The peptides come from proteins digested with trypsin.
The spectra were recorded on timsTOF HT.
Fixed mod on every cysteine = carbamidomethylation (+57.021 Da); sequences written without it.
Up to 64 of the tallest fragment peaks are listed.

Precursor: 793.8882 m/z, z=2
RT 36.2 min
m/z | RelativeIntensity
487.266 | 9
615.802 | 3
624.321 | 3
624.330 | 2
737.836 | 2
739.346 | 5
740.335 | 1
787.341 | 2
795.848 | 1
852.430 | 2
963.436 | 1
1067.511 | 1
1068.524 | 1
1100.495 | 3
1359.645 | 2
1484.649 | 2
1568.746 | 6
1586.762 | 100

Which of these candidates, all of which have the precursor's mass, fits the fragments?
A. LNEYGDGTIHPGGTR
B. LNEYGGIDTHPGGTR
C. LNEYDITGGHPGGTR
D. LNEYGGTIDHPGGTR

Answer: D
Series b and y, matched ions: 7 for A, 7 for B, 7 for C and 9 for D.

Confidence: confident, 99%
Peak labels:
m/z 487.27: y5
m/z 615.80: y12++
m/z 624.32: y6
m/z 739.35: y7
m/z 852.43: y8
m/z 963.44: b9
m/z 1067.51: y11
m/z 1100.50: b10
m/z 1359.65: y13
m/z 1586.76: parent